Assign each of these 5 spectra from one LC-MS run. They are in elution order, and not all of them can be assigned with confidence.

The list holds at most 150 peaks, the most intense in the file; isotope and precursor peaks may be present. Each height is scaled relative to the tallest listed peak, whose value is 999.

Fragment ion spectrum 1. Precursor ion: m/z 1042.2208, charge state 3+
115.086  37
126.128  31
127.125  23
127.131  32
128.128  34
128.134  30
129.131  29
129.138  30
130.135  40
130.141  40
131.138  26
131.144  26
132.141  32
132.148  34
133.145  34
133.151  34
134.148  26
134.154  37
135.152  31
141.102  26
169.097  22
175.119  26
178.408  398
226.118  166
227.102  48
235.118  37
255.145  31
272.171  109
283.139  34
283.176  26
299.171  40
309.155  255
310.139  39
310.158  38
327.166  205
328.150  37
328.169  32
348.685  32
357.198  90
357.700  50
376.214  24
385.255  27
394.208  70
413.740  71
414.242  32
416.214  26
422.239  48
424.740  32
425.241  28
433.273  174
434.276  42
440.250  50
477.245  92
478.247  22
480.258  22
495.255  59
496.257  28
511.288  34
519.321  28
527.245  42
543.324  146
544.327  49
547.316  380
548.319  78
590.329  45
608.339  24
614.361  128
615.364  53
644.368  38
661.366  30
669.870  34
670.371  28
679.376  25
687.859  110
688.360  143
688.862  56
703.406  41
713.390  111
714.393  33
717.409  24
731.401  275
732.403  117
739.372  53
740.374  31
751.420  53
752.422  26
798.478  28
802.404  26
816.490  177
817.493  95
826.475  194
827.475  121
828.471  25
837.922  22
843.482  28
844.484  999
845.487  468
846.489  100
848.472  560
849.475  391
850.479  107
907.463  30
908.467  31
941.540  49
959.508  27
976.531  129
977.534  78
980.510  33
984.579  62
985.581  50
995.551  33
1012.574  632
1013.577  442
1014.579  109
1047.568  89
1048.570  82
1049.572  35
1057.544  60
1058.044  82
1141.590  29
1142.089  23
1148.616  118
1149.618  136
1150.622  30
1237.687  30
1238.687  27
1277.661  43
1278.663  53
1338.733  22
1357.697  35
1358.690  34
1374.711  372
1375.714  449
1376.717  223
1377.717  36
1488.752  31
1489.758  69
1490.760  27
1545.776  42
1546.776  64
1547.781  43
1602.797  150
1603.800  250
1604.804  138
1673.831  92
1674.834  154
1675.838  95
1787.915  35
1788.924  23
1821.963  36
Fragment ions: 175.119 -> y1 +R, 272.171 -> y2 +P, 385.255 -> y3 +L, 543.324 -> y5 +GT, 614.361 -> y6 +A, 751.420 -> y7 +H, 376.214 -> y7++, 848.472 -> y8 +P, 424.740 -> y8++, 976.531 -> y9 +Q, 1047.568 -> y10 +A, 1148.616 -> y11 +T, 1277.661 -> y12 +E, 1374.711 -> y13 +P, 687.859 -> y13++, 1488.752 -> y14 +N, 1545.776 -> y15 +G, 1602.797 -> y16 +G, 1673.831 -> y17 +A, 433.273 -> b1 +[TMTpro]-Q, 547.316 -> b2 +N, 644.368 -> b3 +P, 731.401 -> b4 +S, 844.484 -> b5 +L, 941.540 -> b6 +P, 1012.574 -> b7 +A, 1237.687 -> b9 +PQ, 1338.733 -> b10 +T, 255.145 -> y2-NH3, 299.171 -> y6-NH3++, 959.508 -> y9-NH3, 480.258 -> y9-NH3++, 1357.697 -> y13-NH3, 713.390 -> b4-H2O, 826.475 -> b5-H2O, 995.551 -> b7-NH3, 519.321 -> a2, 703.406 -> a4, 816.490 -> a5, 984.579 -> a7, 141.102 -> internal PA-CO, 169.097 -> internal PA, 226.118 -> internal PQ, 227.102 -> internal PE, 235.118 -> internal PH, 309.155 -> internal PQT-H2O, 310.139 -> internal PET-H2O, 327.166 -> internal PQT, 328.150 -> internal PET, 394.208 -> internal PAPQ, 440.250 -> internal PQTL, 495.255 -> internal PAPQT, 511.288 -> internal PQTLA, 527.245 -> internal PETAQ, 608.339 -> internal PAPQTL, 126.128 -> tag reporter, 127.125 -> tag reporter, 127.131 -> tag reporter, 128.128 -> tag reporter, 128.134 -> tag reporter, 129.131 -> tag reporter, 129.138 -> tag reporter, 130.135 -> tag reporter, 130.141 -> tag reporter, 131.138 -> tag reporter, 131.144 -> tag reporter, 132.141 -> tag reporter, 132.148 -> tag reporter, 133.145 -> tag reporter, 133.151 -> tag reporter, 134.148 -> tag reporter, 134.154 -> tag reporter, 135.152 -> tag reporter, 310.158 -> internal PQT-H2O M+1, 328.169 -> internal PQT M+1, 425.241 -> y8++ M+1, 434.276 -> b1 M+1, 496.257 -> internal PAPQT M+1, 544.327 -> y5 M+1, 548.319 -> b2 M+1, 615.364 -> y6 M+1, 688.360 -> y13++ M+1, 688.862 -> y13++ M+2, 714.393 -> b4-H2O M+1, 732.403 -> b4 M+1, 752.422 -> y7 M+1, 817.493 -> a5 M+1, 827.475 -> b5-H2O M+1, 845.487 -> b5 M+1, 846.489 -> b5 M+2, 849.475 -> y8 M+1, 850.479 -> y8 M+2, 977.534 -> y9 M+1, 985.581 -> a7 M+1, 1013.577 -> b7 M+1, 1014.579 -> b7 M+2, 1048.570 -> y10 M+1, 1049.572 -> y10 M+2, 1149.618 -> y11 M+1, 1150.622 -> y11 M+2, 1238.687 -> b9 M+1, 1278.663 -> y12 M+1, 1358.690 -> y13-NH3 M+1, 1375.714 -> y13 M+1, 1376.717 -> y13 M+2, 1377.717 -> y13 M+3, 1546.776 -> y15 M+1, 1547.781 -> y15 M+2, 1603.800 -> y16 M+1, 1604.804 -> y16 M+2, 1674.834 -> y17 M+1, 1675.838 -> y17 M+2
Top hit: [TMTpro]-QNPSLPAPQTLAGGNPETAQPHAGTLPR
P(correct): 99%
Chemical formula: C129[13C]7H219N39[15N]2O43 | Precursor error: +0.6 ppm | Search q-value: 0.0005

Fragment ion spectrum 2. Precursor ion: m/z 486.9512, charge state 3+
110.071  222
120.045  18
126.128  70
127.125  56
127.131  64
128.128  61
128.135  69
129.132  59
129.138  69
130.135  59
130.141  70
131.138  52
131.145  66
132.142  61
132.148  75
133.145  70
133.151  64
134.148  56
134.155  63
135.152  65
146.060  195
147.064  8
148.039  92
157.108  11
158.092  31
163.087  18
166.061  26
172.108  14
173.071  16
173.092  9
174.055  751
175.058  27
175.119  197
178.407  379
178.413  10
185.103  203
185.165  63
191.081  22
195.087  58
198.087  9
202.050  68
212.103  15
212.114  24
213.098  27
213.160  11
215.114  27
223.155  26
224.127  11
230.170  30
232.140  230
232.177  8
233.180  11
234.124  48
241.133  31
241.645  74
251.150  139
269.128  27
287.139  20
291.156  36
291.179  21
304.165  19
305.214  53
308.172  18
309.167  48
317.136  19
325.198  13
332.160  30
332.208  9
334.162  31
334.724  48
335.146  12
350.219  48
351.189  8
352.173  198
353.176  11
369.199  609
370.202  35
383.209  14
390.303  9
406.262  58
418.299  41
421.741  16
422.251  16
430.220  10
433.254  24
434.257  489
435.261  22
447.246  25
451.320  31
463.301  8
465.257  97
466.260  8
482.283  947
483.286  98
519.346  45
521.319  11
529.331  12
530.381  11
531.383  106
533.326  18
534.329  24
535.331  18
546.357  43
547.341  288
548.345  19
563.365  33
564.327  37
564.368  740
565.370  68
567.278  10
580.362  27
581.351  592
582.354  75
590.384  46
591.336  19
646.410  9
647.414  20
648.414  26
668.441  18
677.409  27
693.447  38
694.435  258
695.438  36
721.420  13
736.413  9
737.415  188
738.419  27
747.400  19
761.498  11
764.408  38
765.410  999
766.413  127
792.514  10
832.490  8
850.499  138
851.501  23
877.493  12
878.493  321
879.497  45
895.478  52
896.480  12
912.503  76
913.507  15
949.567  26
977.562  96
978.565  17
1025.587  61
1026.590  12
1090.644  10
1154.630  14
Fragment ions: 175.119 -> y1 +R, 232.140 -> y2 +G, 369.199 -> y3 +H, 185.103 -> y3++, 482.283 -> y4 +I, 241.645 -> y4++, 581.351 -> y5 +V, 291.179 -> y5++, 694.435 -> y6 +L, 912.503 -> y7 +W[Dioxidation], 1025.587 -> y8 +L, 434.257 -> b1 +[TMTpro]-E, 547.341 -> b2 +L, 765.410 -> b3 +W[Dioxidation], 878.493 -> b4 +L, 977.562 -> b5 +V, 1090.644 -> b6 +I, 157.108 -> y1-H2O, 158.092 -> y1-NH3, 215.114 -> y2-NH3, 351.189 -> y3-H2O, 352.173 -> y3-NH3, 465.257 -> y4-NH3, 564.327 -> y5-NH3, 677.409 -> y6-NH3, 895.478 -> y7-NH3, 529.331 -> b2-H2O, 747.400 -> b3-H2O, 406.262 -> a1, 519.346 -> a2, 737.415 -> a3, 850.499 -> a4, 949.567 -> a5, 185.165 -> internal LV-CO, 195.087 -> internal HG, 213.160 -> internal LV, 223.155 -> internal IH-CO, 251.150 -> internal IH, 304.165 -> internal LW[Dioxidation]-CO, 308.172 -> internal IHG, 332.160 -> internal LW[Dioxidation], 350.219 -> internal VIH, 463.301 -> internal LVIH, 110.071 -> H immonium, 305.214 -> intact tag, 126.128 -> tag reporter, 127.125 -> tag reporter, 127.131 -> tag reporter, 128.128 -> tag reporter, 128.135 -> tag reporter, 129.132 -> tag reporter, 129.138 -> tag reporter, 130.135 -> tag reporter, 130.141 -> tag reporter, 131.138 -> tag reporter, 131.145 -> tag reporter, 132.142 -> tag reporter, 132.148 -> tag reporter, 133.145 -> tag reporter, 133.151 -> tag reporter, 134.148 -> tag reporter, 134.155 -> tag reporter, 135.152 -> tag reporter, 353.176 -> y3-NH3 M+1, 370.202 -> y3 M+1, 435.261 -> b1 M+1, 466.260 -> y4-NH3 M+1, 483.286 -> y4 M+1, 548.345 -> b2 M+1, 582.354 -> y5 M+1, 695.438 -> y6 M+1, 738.419 -> a3 M+1, 766.413 -> b3 M+1, 851.501 -> a4 M+1, 879.497 -> b4 M+1, 896.480 -> y7-NH3 M+1, 913.507 -> y7 M+1, 978.565 -> b5 M+1, 1026.590 -> y8 M+1
Top hit: [TMTpro]-ELW[Dioxidation]LVIHGR
P(correct): 90%
Chemical formula: C61[13C]7H108N16[15N]2O17 | Precursor error: +0.2 ppm | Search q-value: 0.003

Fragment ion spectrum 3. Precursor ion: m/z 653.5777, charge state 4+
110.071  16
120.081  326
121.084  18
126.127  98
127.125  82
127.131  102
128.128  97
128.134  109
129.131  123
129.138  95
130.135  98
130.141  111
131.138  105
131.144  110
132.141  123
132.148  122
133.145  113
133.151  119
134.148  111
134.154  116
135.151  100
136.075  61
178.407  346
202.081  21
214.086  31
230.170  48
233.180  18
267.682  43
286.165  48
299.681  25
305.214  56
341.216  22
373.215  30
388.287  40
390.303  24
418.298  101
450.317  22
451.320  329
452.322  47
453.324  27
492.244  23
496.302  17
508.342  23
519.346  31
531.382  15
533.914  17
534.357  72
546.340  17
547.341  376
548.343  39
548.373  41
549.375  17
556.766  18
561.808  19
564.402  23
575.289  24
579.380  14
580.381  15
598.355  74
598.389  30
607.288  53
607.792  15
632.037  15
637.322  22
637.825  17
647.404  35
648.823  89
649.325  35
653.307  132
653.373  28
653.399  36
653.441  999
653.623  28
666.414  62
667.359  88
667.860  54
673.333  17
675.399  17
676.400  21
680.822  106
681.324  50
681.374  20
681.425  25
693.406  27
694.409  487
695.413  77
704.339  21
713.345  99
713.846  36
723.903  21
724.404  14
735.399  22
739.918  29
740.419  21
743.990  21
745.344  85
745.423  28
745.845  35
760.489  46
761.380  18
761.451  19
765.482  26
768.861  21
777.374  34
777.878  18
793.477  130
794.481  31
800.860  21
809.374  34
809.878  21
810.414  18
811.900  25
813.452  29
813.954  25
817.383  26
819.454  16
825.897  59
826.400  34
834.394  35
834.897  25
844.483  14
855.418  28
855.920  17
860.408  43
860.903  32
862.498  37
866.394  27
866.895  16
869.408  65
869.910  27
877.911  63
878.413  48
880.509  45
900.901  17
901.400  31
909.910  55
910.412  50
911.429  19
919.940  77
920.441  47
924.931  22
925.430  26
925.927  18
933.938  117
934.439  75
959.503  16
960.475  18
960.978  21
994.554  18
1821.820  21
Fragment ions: -
Top hit: no peptide assigned

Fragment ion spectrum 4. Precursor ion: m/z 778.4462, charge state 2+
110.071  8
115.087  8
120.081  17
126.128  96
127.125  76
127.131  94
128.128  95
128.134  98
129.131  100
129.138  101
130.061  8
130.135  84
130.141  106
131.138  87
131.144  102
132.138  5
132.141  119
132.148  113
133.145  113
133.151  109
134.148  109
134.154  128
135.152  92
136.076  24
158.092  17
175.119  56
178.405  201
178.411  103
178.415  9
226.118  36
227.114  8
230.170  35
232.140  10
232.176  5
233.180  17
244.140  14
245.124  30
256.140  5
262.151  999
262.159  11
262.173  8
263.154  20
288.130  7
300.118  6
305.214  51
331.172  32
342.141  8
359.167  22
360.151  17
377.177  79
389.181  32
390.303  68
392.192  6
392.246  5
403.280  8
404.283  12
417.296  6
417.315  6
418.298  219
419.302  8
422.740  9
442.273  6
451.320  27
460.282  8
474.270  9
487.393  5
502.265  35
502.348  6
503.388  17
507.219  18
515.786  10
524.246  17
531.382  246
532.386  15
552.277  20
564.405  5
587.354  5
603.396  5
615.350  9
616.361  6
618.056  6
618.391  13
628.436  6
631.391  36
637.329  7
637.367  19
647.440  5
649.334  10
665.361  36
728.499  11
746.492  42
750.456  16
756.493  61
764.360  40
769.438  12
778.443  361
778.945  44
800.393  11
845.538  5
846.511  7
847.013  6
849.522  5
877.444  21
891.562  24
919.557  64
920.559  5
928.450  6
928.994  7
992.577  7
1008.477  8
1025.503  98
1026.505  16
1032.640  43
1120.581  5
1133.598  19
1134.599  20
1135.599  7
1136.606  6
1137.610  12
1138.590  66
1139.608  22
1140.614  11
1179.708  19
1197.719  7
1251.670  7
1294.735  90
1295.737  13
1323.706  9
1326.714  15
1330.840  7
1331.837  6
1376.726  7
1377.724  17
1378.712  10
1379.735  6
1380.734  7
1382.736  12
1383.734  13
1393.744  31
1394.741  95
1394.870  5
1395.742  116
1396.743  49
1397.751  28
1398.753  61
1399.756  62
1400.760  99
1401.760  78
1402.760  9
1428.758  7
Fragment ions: 175.119 -> y1 +R, 262.151 -> y2 +S, 377.177 -> y3 +N[Deamidated], 524.246 -> y4 +F, 637.329 -> y5 +I, 800.393 -> y6 +Y, 928.450 -> y7 +Q, 1025.503 -> y8 +P, 1138.590 -> y9 +L, 418.298 -> b1 +[TMTpro]-I, 531.382 -> b2 +L, 628.436 -> b3 +P, 756.493 -> b4 +Q, 919.557 -> b5 +Y, 1032.640 -> b6 +I, 1179.708 -> b7 +F, 1294.735 -> b8 +N[Deamidated], 158.092 -> y1-NH3, 244.140 -> y2-H2O, 245.124 -> y2-NH3, 359.167 -> y3-H2O, 360.151 -> y3-NH3, 507.219 -> y4-NH3, 1008.477 -> y8-NH3, 1120.581 -> y9-H2O, 390.303 -> a1, 503.388 -> a2, 728.499 -> a4, 891.562 -> a5, 769.438 -> p-H2O++, 778.443 -> p++, 226.118 -> internal PQ, 389.181 -> internal PQY, 502.265 -> internal LPQY, 552.277 -> internal QYIF, 649.334 -> internal PQYIF, 764.360 -> internal PQYIFN[Deamidated], 120.081 -> F immonium, 136.076 -> Y immonium, 305.214 -> intact tag, 126.128 -> tag reporter, 127.125 -> tag reporter, 127.131 -> tag reporter, 128.128 -> tag reporter, 128.134 -> tag reporter, 129.131 -> tag reporter, 129.138 -> tag reporter, 130.135 -> tag reporter, 130.141 -> tag reporter, 131.138 -> tag reporter, 131.144 -> tag reporter, 132.138 -> tag reporter, 132.141 -> tag reporter, 132.148 -> tag reporter, 133.145 -> tag reporter, 133.151 -> tag reporter, 134.148 -> tag reporter, 134.154 -> tag reporter, 135.152 -> tag reporter, 263.154 -> y2 M+1, 419.302 -> b1 M+1, 532.386 -> b2 M+1, 778.945 -> p++ M+1, 920.559 -> b5 M+1, 1026.505 -> y8 M+1, 1295.737 -> b8 M+1
Top hit: [TMTpro]-ILPQYIFN[Deamidated]SR
P(correct): 99%
Chemical formula: C67[13C]7H115N15[15N]2O19 | Precursor error: +3.1 ppm | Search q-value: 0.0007

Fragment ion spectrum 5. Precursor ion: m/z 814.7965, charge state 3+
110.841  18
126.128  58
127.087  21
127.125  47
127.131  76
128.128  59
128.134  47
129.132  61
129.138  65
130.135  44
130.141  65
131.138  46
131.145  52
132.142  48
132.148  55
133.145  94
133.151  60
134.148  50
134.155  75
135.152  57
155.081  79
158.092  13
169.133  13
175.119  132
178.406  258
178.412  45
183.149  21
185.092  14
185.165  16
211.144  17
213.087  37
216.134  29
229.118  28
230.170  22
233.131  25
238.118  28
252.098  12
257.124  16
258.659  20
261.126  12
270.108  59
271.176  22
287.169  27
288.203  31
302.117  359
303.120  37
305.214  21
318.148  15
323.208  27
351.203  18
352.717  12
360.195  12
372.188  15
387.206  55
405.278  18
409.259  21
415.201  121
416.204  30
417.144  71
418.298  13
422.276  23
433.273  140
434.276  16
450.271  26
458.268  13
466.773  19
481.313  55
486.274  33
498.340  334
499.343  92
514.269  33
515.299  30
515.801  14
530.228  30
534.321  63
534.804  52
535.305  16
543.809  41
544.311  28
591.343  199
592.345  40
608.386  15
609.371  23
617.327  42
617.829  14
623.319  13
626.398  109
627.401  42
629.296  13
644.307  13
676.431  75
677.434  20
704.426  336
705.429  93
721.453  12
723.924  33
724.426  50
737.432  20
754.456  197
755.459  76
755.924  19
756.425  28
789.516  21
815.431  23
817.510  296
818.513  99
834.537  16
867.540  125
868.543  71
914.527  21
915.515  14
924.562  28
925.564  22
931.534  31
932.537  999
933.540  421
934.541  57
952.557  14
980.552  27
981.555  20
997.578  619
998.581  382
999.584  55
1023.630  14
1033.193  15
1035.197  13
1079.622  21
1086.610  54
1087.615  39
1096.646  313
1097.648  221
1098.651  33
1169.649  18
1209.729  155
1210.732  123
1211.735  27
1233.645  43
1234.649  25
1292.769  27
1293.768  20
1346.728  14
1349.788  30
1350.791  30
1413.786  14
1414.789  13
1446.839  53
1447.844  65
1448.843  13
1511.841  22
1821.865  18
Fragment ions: -
Top hit: unassigned

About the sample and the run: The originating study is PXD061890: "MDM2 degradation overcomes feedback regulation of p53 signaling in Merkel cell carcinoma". The sample originates from Homo sapiens. Enzyme used for proteolysis: trypsin. Data were collected with HCD fragmentation on Orbitrap Fusion Lumos.